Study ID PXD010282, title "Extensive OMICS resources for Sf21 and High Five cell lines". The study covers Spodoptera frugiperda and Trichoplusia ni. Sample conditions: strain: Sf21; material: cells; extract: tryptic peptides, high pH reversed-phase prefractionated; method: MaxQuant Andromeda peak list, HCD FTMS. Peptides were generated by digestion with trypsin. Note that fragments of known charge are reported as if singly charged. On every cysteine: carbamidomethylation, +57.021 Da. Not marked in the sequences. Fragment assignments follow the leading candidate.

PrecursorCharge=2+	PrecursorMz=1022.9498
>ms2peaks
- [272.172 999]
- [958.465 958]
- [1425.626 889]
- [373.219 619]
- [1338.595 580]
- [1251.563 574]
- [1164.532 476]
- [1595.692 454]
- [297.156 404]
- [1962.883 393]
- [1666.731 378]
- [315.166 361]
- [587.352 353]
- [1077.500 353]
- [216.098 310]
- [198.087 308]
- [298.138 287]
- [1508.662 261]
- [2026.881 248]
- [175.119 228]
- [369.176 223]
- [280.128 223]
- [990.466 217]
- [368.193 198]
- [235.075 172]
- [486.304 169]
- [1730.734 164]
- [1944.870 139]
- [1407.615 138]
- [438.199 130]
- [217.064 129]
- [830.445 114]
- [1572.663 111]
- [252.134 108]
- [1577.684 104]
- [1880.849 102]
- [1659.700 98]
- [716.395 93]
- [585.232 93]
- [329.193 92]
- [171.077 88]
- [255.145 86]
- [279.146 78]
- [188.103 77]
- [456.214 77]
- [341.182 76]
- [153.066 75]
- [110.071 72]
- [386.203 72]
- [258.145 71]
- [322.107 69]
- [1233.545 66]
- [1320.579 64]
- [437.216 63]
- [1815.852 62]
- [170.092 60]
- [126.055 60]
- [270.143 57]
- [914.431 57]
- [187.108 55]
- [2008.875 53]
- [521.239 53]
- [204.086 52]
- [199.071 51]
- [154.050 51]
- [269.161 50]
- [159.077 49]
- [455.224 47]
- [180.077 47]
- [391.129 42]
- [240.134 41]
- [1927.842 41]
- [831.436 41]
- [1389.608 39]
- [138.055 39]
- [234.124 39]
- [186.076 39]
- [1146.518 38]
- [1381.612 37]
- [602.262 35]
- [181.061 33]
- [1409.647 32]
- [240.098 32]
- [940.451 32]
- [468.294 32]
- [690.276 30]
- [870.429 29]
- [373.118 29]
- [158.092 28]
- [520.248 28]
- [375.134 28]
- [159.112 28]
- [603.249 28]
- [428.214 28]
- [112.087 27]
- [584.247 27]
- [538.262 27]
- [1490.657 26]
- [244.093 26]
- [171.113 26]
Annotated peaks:
175.12 y1
272.17 y2
373.22 y3
486.30 y4
587.35 y5
716.40 y6
990.47 y8
1077.50 y9
1164.53 y10
1251.56 y11
1338.60 y12
1425.63 y13
1572.66 y14
1659.70 y15
1730.73 y16
216.10 b2
315.17 b3
386.20 b4
158.09 y1-NH3
255.15 y2-NH3
468.29 y4-H2O
1146.52 y10-H2O
1233.55 y11-H2O
1320.58 y12-H2O
1407.62 y13-H2O
1508.66 y14-CH4SO
1595.69 y15-CH4SO
1666.73 y16-CH4SO
198.09 b2-H2O
199.07 b2-NH3
297.16 b3-H2O
298.14 b3-NH3
368.19 b4-H2O
369.18 b4-NH3
455.22 b5-H2O
456.21 b5-NH3
602.26 b6-H2O
603.25 b6-NH3
690.28 b7-NH3
188.10 a2
159.08 int. AS
159.11 int. SV-CO
171.11 int. VA
187.11 int. SV
217.06 int. SM(ox)-H2O
235.08 int. SM(ox)
240.13 int. SVA-H2O
244.09 int. NE
258.15 int. SVA
322.11 int. SM(ox)S
112.09 Imm-R-NH3
Proposed peptide: QSVASM(ox)SSSSSCNETLTPR
Conf.: 99%
Alternatives: none
Theoretical neutral mass: 2043.8837 Da | Precursor error: +0.6 ppm | Intensity explained: 71% | Backbone bonds with an ion: 16 of 18 | Measured neutral mass: 2043.885 Da | Order not fixed by the main ion series: Q1-S2, C12-N13